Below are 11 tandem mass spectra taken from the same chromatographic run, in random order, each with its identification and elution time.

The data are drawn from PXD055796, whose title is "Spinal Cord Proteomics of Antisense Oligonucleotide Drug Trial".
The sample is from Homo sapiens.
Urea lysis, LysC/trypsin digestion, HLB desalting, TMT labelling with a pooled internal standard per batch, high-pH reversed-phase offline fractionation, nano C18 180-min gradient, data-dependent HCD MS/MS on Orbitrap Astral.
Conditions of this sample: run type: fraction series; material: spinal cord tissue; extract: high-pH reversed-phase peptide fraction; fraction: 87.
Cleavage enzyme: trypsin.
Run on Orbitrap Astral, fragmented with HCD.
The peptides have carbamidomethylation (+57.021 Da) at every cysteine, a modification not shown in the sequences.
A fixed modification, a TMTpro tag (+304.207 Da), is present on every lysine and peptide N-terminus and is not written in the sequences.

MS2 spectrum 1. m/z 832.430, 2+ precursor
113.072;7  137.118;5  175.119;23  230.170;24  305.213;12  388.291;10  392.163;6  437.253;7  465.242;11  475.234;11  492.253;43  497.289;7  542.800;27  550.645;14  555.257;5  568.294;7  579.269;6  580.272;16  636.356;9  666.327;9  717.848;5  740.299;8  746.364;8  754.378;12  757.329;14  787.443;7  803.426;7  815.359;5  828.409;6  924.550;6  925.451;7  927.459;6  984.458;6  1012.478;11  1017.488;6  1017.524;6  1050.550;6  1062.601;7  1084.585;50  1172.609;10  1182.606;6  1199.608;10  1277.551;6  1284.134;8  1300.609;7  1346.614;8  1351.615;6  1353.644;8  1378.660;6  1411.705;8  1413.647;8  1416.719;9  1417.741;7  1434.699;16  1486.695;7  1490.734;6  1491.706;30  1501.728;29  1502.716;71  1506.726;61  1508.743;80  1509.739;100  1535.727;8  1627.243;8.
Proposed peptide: CDCKPGYR
Certainty: very high
Explained peaks:
113.072;7 [unassigned]  137.118;5 [unassigned]  175.119;23 [y1]  230.170;24 [unassigned]  305.213;12 [tag ion]  388.291;10 [unassigned]  392.163;6 [unassigned]  437.253;7 [a1]  465.242;11 [b1]  475.234;11 [y4-NH3]  492.253;43 [y4]  497.289;7 [unassigned]  542.800;27 [y6(2+)]  550.645;14 [unassigned]  555.257;5 [unassigned]  568.294;7 [unassigned]  579.269;6 [unassigned]  580.272;16 [b2]  636.356;9 [unassigned]  666.327;9 [unassigned]  717.848;5 [unassigned]  740.299;8 [b3]  746.364;8 [unassigned]  754.378;12 [unassigned]  757.329;14 [unassigned]  787.443;7 [unassigned]  803.426;7 [unassigned]  815.359;5 [unassigned]  828.409;6 [unassigned]  924.550;6 [y5]  925.451;7 [unassigned]  927.459;6 [unassigned]  984.458;6 [unassigned]  1012.478;11 [unassigned]  1017.488;6 [unassigned]  1017.524;6 [unassigned]  1050.550;6 [unassigned]  1062.601;7 [unassigned]  1084.585;50 [y6]  1172.609;10 [b4]  1182.606;6 [y7-NH3]  1199.608;10 [y7]  1277.551;6 [unassigned]  1284.134;8 [unassigned]  1300.609;7 [unassigned]  1346.614;8 [unassigned]  1351.615;6 [unassigned]  1353.644;8 [unassigned]  1378.660;6 [unassigned]  1411.705;8 [unassigned]  1413.647;8 [unassigned]  1416.719;9 [unassigned]  1417.741;7 [unassigned]  1434.699;16 [unassigned]  1486.695;7 [unassigned]  1490.734;6 [unassigned]  1491.706;30 [unassigned]  1501.728;29 [unassigned]  1502.716;71 [unassigned]  1506.726;61 [unassigned]  1508.743;80 [unassigned]  1509.739;100 [unassigned]  1535.727;8 [unassigned]  1627.243;8 [unassigned].
tR = 1.6 min

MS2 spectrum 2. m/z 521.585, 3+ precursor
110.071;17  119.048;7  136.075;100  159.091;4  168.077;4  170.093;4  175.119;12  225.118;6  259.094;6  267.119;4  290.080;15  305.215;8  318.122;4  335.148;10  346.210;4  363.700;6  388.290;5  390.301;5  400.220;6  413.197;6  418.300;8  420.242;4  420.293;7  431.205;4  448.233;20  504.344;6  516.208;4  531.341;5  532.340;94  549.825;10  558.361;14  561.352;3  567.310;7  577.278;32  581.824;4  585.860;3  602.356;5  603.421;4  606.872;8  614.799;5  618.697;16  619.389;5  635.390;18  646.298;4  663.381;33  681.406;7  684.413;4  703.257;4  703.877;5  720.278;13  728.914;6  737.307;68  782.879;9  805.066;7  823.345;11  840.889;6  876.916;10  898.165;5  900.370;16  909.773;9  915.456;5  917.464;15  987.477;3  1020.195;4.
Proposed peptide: INMYCELCR
Certainty: very high
Explained peaks:
110.071;17 [unassigned]  119.048;7 [unassigned]  136.075;100 [Imm-Y]  159.091;4 [unassigned]  168.077;4 [y2(2+)]  170.093;4 [unassigned]  175.119;12 [y1]  225.118;6 [unassigned]  259.094;6 [unassigned]  267.119;4 [unassigned]  290.080;15 [internal-CE]  305.215;8 [tag ion]  318.122;4 [y2-NH3]  335.148;10 [y2]  346.210;4 [unassigned]  363.700;6 [unassigned]  388.290;5 [unassigned]  390.301;5 [a1]  400.220;6 [unassigned]  413.197;6 [unassigned]  418.300;8 [b1]  420.242;4 [unassigned]  420.293;7 [unassigned]  431.205;4 [y3-NH3]  448.233;20 [y3]  504.344;6 [a2]  516.208;4 [y7(2+)]  531.341;5 [unassigned]  532.340;94 [b2]  549.825;10 [unassigned]  558.361;14 [unassigned]  561.352;3 [unassigned]  567.310;7 [unassigned]  577.278;32 [y4]  581.824;4 [unassigned]  585.860;3 [unassigned]  602.356;5 [unassigned]  603.421;4 [unassigned]  606.872;8 [unassigned]  614.799;5 [unassigned]  618.697;16 [unassigned]  619.389;5 [unassigned]  635.390;18 [a3]  646.298;4 [unassigned]  663.381;33 [b3]  681.406;7 [unassigned]  684.413;4 [unassigned]  703.257;4 [unassigned]  703.877;5 [unassigned]  720.278;13 [y5-NH3]  728.914;6 [unassigned]  737.307;68 [y5]  782.879;9 [unassigned]  805.066;7 [unassigned]  823.345;11 [unassigned]  840.889;6 [unassigned]  876.916;10 [unassigned]  898.165;5 [unassigned]  900.370;16 [y6]  909.773;9 [unassigned]  915.456;5 [unassigned]  917.464;15 [unassigned]  987.477;3 [unassigned]  1020.195;4 [unassigned].
tR = 6.6 min

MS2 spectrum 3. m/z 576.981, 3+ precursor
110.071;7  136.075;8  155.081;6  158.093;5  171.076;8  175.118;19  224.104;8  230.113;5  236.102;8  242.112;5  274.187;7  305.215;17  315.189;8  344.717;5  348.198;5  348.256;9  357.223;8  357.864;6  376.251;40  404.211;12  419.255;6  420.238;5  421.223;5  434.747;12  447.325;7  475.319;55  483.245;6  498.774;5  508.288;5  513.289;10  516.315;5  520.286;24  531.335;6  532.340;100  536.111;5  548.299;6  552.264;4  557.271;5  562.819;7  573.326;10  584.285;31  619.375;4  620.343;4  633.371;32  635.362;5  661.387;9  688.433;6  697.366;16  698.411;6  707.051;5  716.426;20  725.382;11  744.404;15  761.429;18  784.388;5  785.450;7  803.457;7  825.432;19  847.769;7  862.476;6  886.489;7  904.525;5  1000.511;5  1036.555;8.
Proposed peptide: AVGPSSTQLYM[Oxidation]VR
Certainty: very high
Explained peaks:
110.071;7 [unassigned]  136.075;8 [Imm-Y]  155.081;6 [internal-GP]  158.093;5 [y1-NH3]  171.076;8 [unassigned]  175.118;19 [y1]  224.104;8 [internal-GPS-H2O]  230.113;5 [internal-TQ]  236.102;8 [unassigned]  242.112;5 [internal-GPS]  274.187;7 [y2]  305.215;17 [tag ion]  315.189;8 [unassigned]  344.717;5 [unassigned]  348.198;5 [unassigned]  348.256;9 [a1]  357.223;8 [y3-CH4SO]  357.864;6 [unassigned]  376.251;40 [b1]  404.211;12 [unassigned]  419.255;6 [unassigned]  420.238;5 [unassigned]  421.223;5 [y3]  434.747;12 [unassigned]  447.325;7 [a2]  475.319;55 [b2]  483.245;6 [unassigned]  498.774;5 [unassigned]  508.288;5 [unassigned]  513.289;10 [unassigned]  516.315;5 [unassigned]  520.286;24 [y4-CH4SO]  531.335;6 [unassigned]  532.340;100 [b3]  536.111;5 [unassigned]  548.299;6 [unassigned]  552.264;4 [unassigned]  557.271;5 [unassigned]  562.819;7 [unassigned]  573.326;10 [unassigned]  584.285;31 [y4]  619.375;4 [unassigned]  620.343;4 [unassigned]  633.371;32 [y5-CH4SO]  635.362;5 [unassigned]  661.387;9 [unassigned]  688.433;6 [a5]  697.366;16 [y5]  698.411;6 [b5-H2O]  707.051;5 [unassigned]  716.426;20 [b5]  725.382;11 [unassigned]  744.404;15 [unassigned]  761.429;18 [y6-CH4SO]  784.388;5 [unassigned]  785.450;7 [b6-H2O]  803.457;7 [b6]  825.432;19 [y6]  847.769;7 [unassigned]  862.476;6 [y7-CH4SO]  886.489;7 [b7-H2O]  904.525;5 [unassigned]  1000.511;5 [unassigned]  1036.555;8 [unassigned].
tR = 4.9 min

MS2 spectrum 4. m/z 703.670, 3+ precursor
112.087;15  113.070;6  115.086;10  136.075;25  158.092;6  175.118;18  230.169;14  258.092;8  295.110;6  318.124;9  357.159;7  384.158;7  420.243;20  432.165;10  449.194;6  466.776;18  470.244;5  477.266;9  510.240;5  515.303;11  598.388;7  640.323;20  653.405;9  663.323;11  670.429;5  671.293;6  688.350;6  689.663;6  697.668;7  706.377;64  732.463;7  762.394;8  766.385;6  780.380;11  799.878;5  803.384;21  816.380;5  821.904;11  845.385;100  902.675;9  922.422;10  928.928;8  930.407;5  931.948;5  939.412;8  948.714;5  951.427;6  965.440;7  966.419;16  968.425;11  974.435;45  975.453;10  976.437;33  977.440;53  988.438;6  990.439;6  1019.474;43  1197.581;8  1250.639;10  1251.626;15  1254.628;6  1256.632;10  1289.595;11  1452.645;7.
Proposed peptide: DGYYMRPCVLTNCR
Certainty: very high
Explained peaks:
112.087;15 [Imm-R-NH3]  113.070;6 [unassigned]  115.086;10 [unassigned]  136.075;25 [Imm-Y]  158.092;6 [y1-NH3]  175.118;18 [y1]  230.169;14 [unassigned]  258.092;8 [internal-PC]  295.110;6 [internal-YM]  318.124;9 [y2-NH3]  357.159;7 [internal-PCV]  384.158;7 [unassigned]  420.243;20 [b1]  432.165;10 [y3-NH3]  449.194;6 [y3]  466.776;18 [unassigned]  470.244;5 [internal-PCVL]  477.266;9 [b2]  510.240;5 [y8(2+)]  515.303;11 [unassigned]  598.388;7 [unassigned]  640.323;20 [b3]  653.405;9 [unassigned]  663.323;11 [y5]  670.429;5 [unassigned]  671.293;6 [unassigned]  688.350;6 [unassigned]  689.663;6 [unassigned]  697.668;7 [precursor-H2O(3+)]  706.377;64 [unassigned]  732.463;7 [unassigned]  762.394;8 [y6]  766.385;6 [unassigned]  780.380;11 [b10(2+)]  799.878;5 [unassigned]  803.384;21 [b4]  816.380;5 [unassigned]  821.904;11 [b11-H2O(2+)]  845.385;100 [y13(2+)]  902.675;9 [unassigned]  922.422;10 [y7]  928.928;8 [unassigned]  930.407;5 [unassigned]  931.948;5 [unassigned]  939.412;8 [unassigned]  948.714;5 [unassigned]  951.427;6 [unassigned]  965.440;7 [unassigned]  966.419;16 [unassigned]  968.425;11 [unassigned]  974.435;45 [unassigned]  975.453;10 [unassigned]  976.437;33 [unassigned]  977.440;53 [unassigned]  988.438;6 [unassigned]  990.439;6 [unassigned]  1019.474;43 [y8]  1197.581;8 [unassigned]  1250.639;10 [unassigned]  1251.626;15 [unassigned]  1254.628;6 [unassigned]  1256.632;10 [unassigned]  1289.595;11 [y10-NH3]  1452.645;7 [y11-NH3].
tR = 4.6 min

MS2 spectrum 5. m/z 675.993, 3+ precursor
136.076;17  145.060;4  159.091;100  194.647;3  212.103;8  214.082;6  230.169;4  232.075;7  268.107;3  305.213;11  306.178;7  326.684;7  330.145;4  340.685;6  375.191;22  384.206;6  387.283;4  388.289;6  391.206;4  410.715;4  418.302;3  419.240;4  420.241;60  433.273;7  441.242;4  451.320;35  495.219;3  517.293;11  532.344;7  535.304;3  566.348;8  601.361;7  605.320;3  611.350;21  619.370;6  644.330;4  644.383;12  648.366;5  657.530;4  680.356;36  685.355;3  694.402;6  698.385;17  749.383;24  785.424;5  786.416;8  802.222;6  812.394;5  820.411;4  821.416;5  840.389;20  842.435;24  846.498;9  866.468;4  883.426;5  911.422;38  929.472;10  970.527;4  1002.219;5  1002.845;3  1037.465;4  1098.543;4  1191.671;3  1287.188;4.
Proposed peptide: DPYCAWSGSSCK
Certainty: very high
Explained peaks:
136.076;17 [Imm-Y]  145.060;4 [internal-SG]  159.091;100 [Imm-W]  194.647;3 [unassigned]  212.103;8 [unassigned]  214.082;6 [unassigned]  230.169;4 [unassigned]  232.075;7 [internal-CA]  268.107;3 [unassigned]  305.213;11 [tag ion]  306.178;7 [y2(2+)]  326.684;7 [unassigned]  330.145;4 [unassigned]  340.685;6 [unassigned]  375.191;22 [unassigned]  384.206;6 [y4-H2O(2+)]  387.283;4 [unassigned]  388.289;6 [unassigned]  391.206;4 [unassigned]  410.715;4 [unassigned]  418.302;3 [unassigned]  419.240;4 [unassigned]  420.241;60 [b1]  433.273;7 [unassigned]  441.242;4 [unassigned]  451.320;35 [y1]  495.219;3 [unassigned]  517.293;11 [b2]  532.344;7 [unassigned]  535.304;3 [unassigned]  566.348;8 [unassigned]  601.361;7 [unassigned]  605.320;3 [unassigned]  611.350;21 [y2]  619.370;6 [unassigned]  644.330;4 [unassigned]  644.383;12 [unassigned]  648.366;5 [unassigned]  657.530;4 [unassigned]  680.356;36 [b3]  685.355;3 [unassigned]  694.402;6 [unassigned]  698.385;17 [y3]  749.383;24 [unassigned]  785.424;5 [unassigned]  786.416;8 [unassigned]  802.222;6 [unassigned]  812.394;5 [a4]  820.411;4 [unassigned]  821.416;5 [unassigned]  840.389;20 [b4]  842.435;24 [y5]  846.498;9 [unassigned]  866.468;4 [unassigned]  883.426;5 [a5]  911.422;38 [b5]  929.472;10 [y6]  970.527;4 [unassigned]  1002.219;5 [unassigned]  1002.845;3 [unassigned]  1037.465;4 [unassigned]  1098.543;4 [unassigned]  1191.671;3 [unassigned]  1287.188;4 [unassigned].
tR = 5.2 min

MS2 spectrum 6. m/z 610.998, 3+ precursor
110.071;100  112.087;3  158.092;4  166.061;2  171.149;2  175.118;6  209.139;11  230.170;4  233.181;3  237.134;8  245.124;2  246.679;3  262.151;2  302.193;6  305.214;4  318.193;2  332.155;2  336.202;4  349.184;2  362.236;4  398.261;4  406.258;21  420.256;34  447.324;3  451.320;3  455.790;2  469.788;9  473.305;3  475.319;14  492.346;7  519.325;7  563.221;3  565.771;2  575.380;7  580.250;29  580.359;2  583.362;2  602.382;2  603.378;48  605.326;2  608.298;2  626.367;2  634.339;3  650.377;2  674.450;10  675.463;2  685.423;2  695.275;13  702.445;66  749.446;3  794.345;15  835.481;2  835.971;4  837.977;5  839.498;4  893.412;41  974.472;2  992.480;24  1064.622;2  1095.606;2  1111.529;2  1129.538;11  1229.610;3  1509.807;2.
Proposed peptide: GLQVHVVVDACSSR
Certainty: very high
Explained peaks:
110.071;100 [Imm-H]  112.087;3 [Imm-R-NH3]  158.092;4 [y1-NH3]  166.061;2 [unassigned]  171.149;2 [unassigned]  175.118;6 [y1]  209.139;11 [internal-VH-CO]  230.170;4 [unassigned]  233.181;3 [unassigned]  237.134;8 [internal-VH]  245.124;2 [y2-NH3]  246.679;3 [unassigned]  262.151;2 [y2]  302.193;6 [unassigned]  305.214;4 [tag ion]  318.193;2 [unassigned]  332.155;2 [y3-NH3]  336.202;4 [internal-VHV]  349.184;2 [y3]  362.236;4 [b1]  398.261;4 [unassigned]  406.258;21 [unassigned]  420.256;34 [b5(2+)]  447.324;3 [a2]  451.320;3 [unassigned]  455.790;2 [unassigned]  469.788;9 [b6(2+)]  473.305;3 [unassigned]  475.319;14 [b2]  492.346;7 [unassigned]  519.325;7 [b7(2+)]  563.221;3 [y5-NH3]  565.771;2 [unassigned]  575.380;7 [a3]  580.250;29 [y5]  580.359;2 [unassigned]  583.362;2 [unassigned]  602.382;2 [unassigned]  603.378;48 [b3]  605.326;2 [precursor-NH3(3+)]  608.298;2 [unassigned]  626.367;2 [b9(2+)]  634.339;3 [unassigned]  650.377;2 [unassigned]  674.450;10 [a4]  675.463;2 [unassigned]  685.423;2 [b4-NH3]  695.275;13 [y6]  702.445;66 [b4]  749.446;3 [unassigned]  794.345;15 [y7]  835.481;2 [unassigned]  835.971;4 [unassigned]  837.977;5 [unassigned]  839.498;4 [b5]  893.412;41 [y8]  974.472;2 [y9-H2O]  992.480;24 [y9]  1064.622;2 [unassigned]  1095.606;2 [unassigned]  1111.529;2 [y10-H2O]  1129.538;11 [y10]  1229.610;3 [unassigned]  1509.807;2 [unassigned].
tR = 4.4 min

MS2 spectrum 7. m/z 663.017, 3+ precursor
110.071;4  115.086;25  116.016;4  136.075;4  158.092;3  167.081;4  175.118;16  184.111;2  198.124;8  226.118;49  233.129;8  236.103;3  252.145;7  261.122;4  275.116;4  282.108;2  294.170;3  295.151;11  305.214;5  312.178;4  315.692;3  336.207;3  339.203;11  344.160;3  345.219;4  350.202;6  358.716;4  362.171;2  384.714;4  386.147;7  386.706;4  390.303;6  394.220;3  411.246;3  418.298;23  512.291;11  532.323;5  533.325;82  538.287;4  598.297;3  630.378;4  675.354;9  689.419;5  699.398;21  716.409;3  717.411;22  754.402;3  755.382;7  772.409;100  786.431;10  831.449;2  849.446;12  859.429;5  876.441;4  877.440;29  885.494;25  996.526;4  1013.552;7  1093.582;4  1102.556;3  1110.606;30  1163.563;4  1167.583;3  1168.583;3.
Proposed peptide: IDPSCPQLPYTVHR
Certainty: very high
Explained peaks:
110.071;4 [Imm-H]  115.086;25 [unassigned]  116.016;4 [unassigned]  136.075;4 [Imm-Y]  158.092;3 [y1-NH3]  167.081;4 [unassigned]  175.118;16 [y1]  184.111;2 [unassigned]  198.124;8 [internal-PQ-CO]  226.118;49 [internal-PQ]  233.129;8 [internal-PY-CO]  236.103;3 [unassigned]  252.145;7 [unassigned]  261.122;4 [internal-PY]  275.116;4 [unassigned]  282.108;2 [unassigned]  294.170;3 [unassigned]  295.151;11 [y2-NH3]  305.214;5 [tag ion]  312.178;4 [y2]  315.692;3 [unassigned]  336.207;3 [unassigned]  339.203;11 [internal-PQL]  344.160;3 [internal-PYT-H2O]  345.219;4 [unassigned]  350.202;6 [unassigned]  358.716;4 [unassigned]  362.171;2 [internal-PYT]  384.714;4 [unassigned]  386.147;7 [internal-CPQ]  386.706;4 [y6(2+)]  390.303;6 [a1]  394.220;3 [y3-NH3]  411.246;3 [y3]  418.298;23 [b1]  512.291;11 [y4]  532.323;5 [unassigned]  533.325;82 [b2]  538.287;4 [unassigned]  598.297;3 [internal-PYTVH]  630.378;4 [b3]  675.354;9 [y5]  689.419;5 [a4]  699.398;21 [b4-H2O]  716.409;3 [unassigned]  717.411;22 [b4]  754.402;3 [y6-H2O]  755.382;7 [y6-NH3]  772.409;100 [y6]  786.431;10 [unassigned]  831.449;2 [unassigned]  849.446;12 [a5]  859.429;5 [b5-H2O]  876.441;4 [unassigned]  877.440;29 [b5]  885.494;25 [y7]  996.526;4 [y8-NH3]  1013.552;7 [y8]  1093.582;4 [y9-NH3]  1102.556;3 [b7]  1110.606;30 [y9]  1163.563;4 [unassigned]  1167.583;3 [unassigned]  1168.583;3 [unassigned].
tR = 6.1 min

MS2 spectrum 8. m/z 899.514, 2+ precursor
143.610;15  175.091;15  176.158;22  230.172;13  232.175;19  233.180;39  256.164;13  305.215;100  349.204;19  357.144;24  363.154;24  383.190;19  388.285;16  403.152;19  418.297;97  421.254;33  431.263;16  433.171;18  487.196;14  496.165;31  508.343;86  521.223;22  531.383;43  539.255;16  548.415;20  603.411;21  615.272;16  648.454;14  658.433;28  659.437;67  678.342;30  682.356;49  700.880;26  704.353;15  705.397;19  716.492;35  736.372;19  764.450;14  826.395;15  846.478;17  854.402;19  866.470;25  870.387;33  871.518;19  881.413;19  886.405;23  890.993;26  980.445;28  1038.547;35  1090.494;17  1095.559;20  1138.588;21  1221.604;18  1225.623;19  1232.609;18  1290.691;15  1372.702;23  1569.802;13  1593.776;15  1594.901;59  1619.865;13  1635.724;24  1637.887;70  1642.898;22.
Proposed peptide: LLQTGTEDQGK
Certainty: high
Explained peaks:
143.610;15 [unassigned]  175.091;15 [unassigned]  176.158;22 [unassigned]  230.172;13 [unassigned]  232.175;19 [unassigned]  233.180;39 [unassigned]  256.164;13 [unassigned]  305.215;100 [tag ion]  349.204;19 [unassigned]  357.144;24 [unassigned]  363.154;24 [unassigned]  383.190;19 [unassigned]  388.285;16 [unassigned]  403.152;19 [unassigned]  418.297;97 [b1]  421.254;33 [unassigned]  431.263;16 [unassigned]  433.171;18 [unassigned]  487.196;14 [unassigned]  496.165;31 [unassigned]  508.343;86 [y2]  521.223;22 [unassigned]  531.383;43 [b2]  539.255;16 [unassigned]  548.415;20 [unassigned]  603.411;21 [unassigned]  615.272;16 [unassigned]  648.454;14 [unassigned]  658.433;28 [unassigned]  659.437;67 [b3]  678.342;30 [unassigned]  682.356;49 [y10-NH3(2+)]  700.880;26 [unassigned]  704.353;15 [unassigned]  705.397;19 [unassigned]  716.492;35 [unassigned]  736.372;19 [unassigned]  764.450;14 [unassigned]  826.395;15 [unassigned]  846.478;17 [unassigned]  854.402;19 [unassigned]  866.470;25 [unassigned]  870.387;33 [unassigned]  871.518;19 [unassigned]  881.413;19 [unassigned]  886.405;23 [unassigned]  890.993;26 [precursor-NH3(2+)]  980.445;28 [unassigned]  1038.547;35 [y7]  1090.494;17 [unassigned]  1095.559;20 [unassigned]  1138.588;21 [unassigned]  1221.604;18 [unassigned]  1225.623;19 [unassigned]  1232.609;18 [unassigned]  1290.691;15 [b9]  1372.702;23 [unassigned]  1569.802;13 [unassigned]  1593.776;15 [unassigned]  1594.901;59 [unassigned]  1619.865;13 [unassigned]  1635.724;24 [unassigned]  1637.887;70 [unassigned]  1642.898;22 [unassigned].
tR = 4.9 min

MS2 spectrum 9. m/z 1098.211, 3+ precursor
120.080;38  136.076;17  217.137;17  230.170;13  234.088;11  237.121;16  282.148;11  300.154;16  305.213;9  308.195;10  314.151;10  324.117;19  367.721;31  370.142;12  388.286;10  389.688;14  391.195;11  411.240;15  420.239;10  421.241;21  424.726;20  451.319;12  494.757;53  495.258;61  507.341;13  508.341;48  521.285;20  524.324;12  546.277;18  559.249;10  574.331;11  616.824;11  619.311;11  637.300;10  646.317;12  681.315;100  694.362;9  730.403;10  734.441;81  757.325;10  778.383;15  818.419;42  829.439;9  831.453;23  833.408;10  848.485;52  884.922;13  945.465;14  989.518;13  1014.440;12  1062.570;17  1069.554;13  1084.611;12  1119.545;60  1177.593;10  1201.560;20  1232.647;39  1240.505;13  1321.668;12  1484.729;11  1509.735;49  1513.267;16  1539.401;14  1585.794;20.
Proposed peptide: DTCPPLMLYNPTTYQMDVNPEGK
Certainty: very high
Explained peaks:
120.080;38 [unassigned]  136.076;17 [Imm-Y]  217.137;17 [unassigned]  230.170;13 [unassigned]  234.088;11 [unassigned]  237.121;16 [unassigned]  282.148;11 [unassigned]  300.154;16 [internal-PTT]  305.213;9 [tag ion]  308.195;10 [internal-PPL]  314.151;10 [unassigned]  324.117;19 [unassigned]  367.721;31 [y4(2+)]  370.142;12 [unassigned]  388.286;10 [unassigned]  389.688;14 [unassigned]  391.195;11 [internal-LYN]  411.240;15 [unassigned]  420.239;10 [b1]  421.241;21 [unassigned]  424.726;20 [unassigned]  451.319;12 [y1]  494.757;53 [unassigned]  495.258;61 [unassigned]  507.341;13 [unassigned]  508.341;48 [y2]  521.285;20 [b2]  524.324;12 [unassigned]  546.277;18 [unassigned]  559.249;10 [unassigned]  574.331;11 [unassigned]  616.824;11 [unassigned]  619.311;11 [unassigned]  637.300;10 [unassigned]  646.317;12 [unassigned]  681.315;100 [b3]  694.362;9 [unassigned]  730.403;10 [unassigned]  734.441;81 [y4]  757.325;10 [unassigned]  778.383;15 [b4]  818.419;42 [unassigned]  829.439;9 [unassigned]  831.453;23 [y5-NH3]  833.408;10 [unassigned]  848.485;52 [y5]  884.922;13 [unassigned]  945.465;14 [unassigned]  989.518;13 [unassigned]  1014.440;12 [unassigned]  1062.570;17 [y7]  1069.554;13 [unassigned]  1084.611;12 [unassigned]  1119.545;60 [b7]  1177.593;10 [unassigned]  1201.560;20 [unassigned]  1232.647;39 [b8]  1240.505;13 [unassigned]  1321.668;12 [y9]  1484.729;11 [y10]  1509.735;49 [b10]  1513.267;16 [unassigned]  1539.401;14 [unassigned]  1585.794;20 [y11].
tR = 13.1 min

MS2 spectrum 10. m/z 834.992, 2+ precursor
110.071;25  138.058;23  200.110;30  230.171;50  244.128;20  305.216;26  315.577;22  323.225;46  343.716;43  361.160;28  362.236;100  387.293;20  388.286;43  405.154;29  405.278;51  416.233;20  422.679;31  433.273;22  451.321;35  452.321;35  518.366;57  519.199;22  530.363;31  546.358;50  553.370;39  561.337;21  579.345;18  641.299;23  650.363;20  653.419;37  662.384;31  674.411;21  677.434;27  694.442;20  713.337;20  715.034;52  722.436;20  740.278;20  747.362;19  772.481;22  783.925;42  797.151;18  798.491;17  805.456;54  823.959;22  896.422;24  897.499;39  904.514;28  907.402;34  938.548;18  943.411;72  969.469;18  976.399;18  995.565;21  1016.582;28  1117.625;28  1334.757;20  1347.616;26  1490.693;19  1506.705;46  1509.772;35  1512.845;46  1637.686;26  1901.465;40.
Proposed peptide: GAIQGGLDTTK
Certainty: very high
Explained peaks:
110.071;25 [unassigned]  138.058;23 [unassigned]  200.110;30 [unassigned]  230.171;50 [unassigned]  244.128;20 [unassigned]  305.216;26 [tag ion]  315.577;22 [unassigned]  323.225;46 [unassigned]  343.716;43 [unassigned]  361.160;28 [unassigned]  362.236;100 [b1]  387.293;20 [unassigned]  388.286;43 [unassigned]  405.154;29 [unassigned]  405.278;51 [a2]  416.233;20 [unassigned]  422.679;31 [unassigned]  433.273;22 [b2]  451.321;35 [y1]  452.321;35 [unassigned]  518.366;57 [a3]  519.199;22 [unassigned]  530.363;31 [unassigned]  546.358;50 [b3]  553.370;39 [unassigned]  561.337;21 [unassigned]  579.345;18 [unassigned]  641.299;23 [unassigned]  650.363;20 [unassigned]  653.419;37 [y3]  662.384;31 [unassigned]  674.411;21 [b4]  677.434;27 [unassigned]  694.442;20 [unassigned]  713.337;20 [unassigned]  715.034;52 [unassigned]  722.436;20 [unassigned]  740.278;20 [unassigned]  747.362;19 [unassigned]  772.481;22 [unassigned]  783.925;42 [unassigned]  797.151;18 [unassigned]  798.491;17 [unassigned]  805.456;54 [unassigned]  823.959;22 [unassigned]  896.422;24 [unassigned]  897.499;39 [unassigned]  904.514;28 [unassigned]  907.402;34 [unassigned]  938.548;18 [y6]  943.411;72 [unassigned]  969.469;18 [unassigned]  976.399;18 [unassigned]  995.565;21 [y7]  1016.582;28 [b8]  1117.625;28 [b9]  1334.757;20 [unassigned]  1347.616;26 [unassigned]  1490.693;19 [unassigned]  1506.705;46 [unassigned]  1509.772;35 [unassigned]  1512.845;46 [unassigned]  1637.686;26 [unassigned]  1901.465;40 [unassigned].
tR = 4.2 min

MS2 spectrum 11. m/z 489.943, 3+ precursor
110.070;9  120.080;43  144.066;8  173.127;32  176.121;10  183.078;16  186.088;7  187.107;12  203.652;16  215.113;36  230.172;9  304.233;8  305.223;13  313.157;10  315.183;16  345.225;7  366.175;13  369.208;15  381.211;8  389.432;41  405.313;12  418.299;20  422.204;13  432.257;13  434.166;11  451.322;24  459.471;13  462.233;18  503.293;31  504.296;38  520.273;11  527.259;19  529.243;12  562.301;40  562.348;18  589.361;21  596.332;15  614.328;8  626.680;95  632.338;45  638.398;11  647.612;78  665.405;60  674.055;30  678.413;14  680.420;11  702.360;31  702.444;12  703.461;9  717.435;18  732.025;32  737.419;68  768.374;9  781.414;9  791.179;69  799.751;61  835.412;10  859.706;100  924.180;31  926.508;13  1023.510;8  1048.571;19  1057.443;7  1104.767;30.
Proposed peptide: LFGDVEASLGR
Certainty: very high
Explained peaks:
110.070;9 [unassigned]  120.080;43 [Imm-F]  144.066;8 [unassigned]  173.127;32 [unassigned]  176.121;10 [unassigned]  183.078;16 [unassigned]  186.088;7 [unassigned]  187.107;12 [unassigned]  203.652;16 [unassigned]  215.113;36 [y2-NH3]  230.172;9 [unassigned]  304.233;8 [unassigned]  305.223;13 [unassigned]  313.157;10 [unassigned]  315.183;16 [unassigned]  345.225;7 [y3]  366.175;13 [unassigned]  369.208;15 [unassigned]  381.211;8 [unassigned]  389.432;41 [unassigned]  405.313;12 [unassigned]  418.299;20 [b1]  422.204;13 [unassigned]  432.257;13 [y4]  434.166;11 [unassigned]  451.322;24 [unassigned]  459.471;13 [unassigned]  462.233;18 [unassigned]  503.293;31 [y5]  504.296;38 [unassigned]  520.273;11 [unassigned]  527.259;19 [unassigned]  529.243;12 [unassigned]  562.301;40 [unassigned]  562.348;18 [unassigned]  589.361;21 [unassigned]  596.332;15 [unassigned]  614.328;8 [y6-H2O]  626.680;95 [unassigned]  632.338;45 [y6]  638.398;11 [unassigned]  647.612;78 [unassigned]  665.405;60 [unassigned]  674.055;30 [unassigned]  678.413;14 [unassigned]  680.420;11 [unassigned]  702.360;31 [unassigned]  702.444;12 [unassigned]  703.461;9 [unassigned]  717.435;18 [unassigned]  732.025;32 [unassigned]  737.419;68 [b4]  768.374;9 [unassigned]  781.414;9 [unassigned]  791.179;69 [unassigned]  799.751;61 [unassigned]  835.412;10 [unassigned]  859.706;100 [unassigned]  924.180;31 [unassigned]  926.508;13 [unassigned]  1023.510;8 [unassigned]  1048.571;19 [unassigned]  1057.443;7 [unassigned]  1104.767;30 [unassigned].
tR = 10.4 min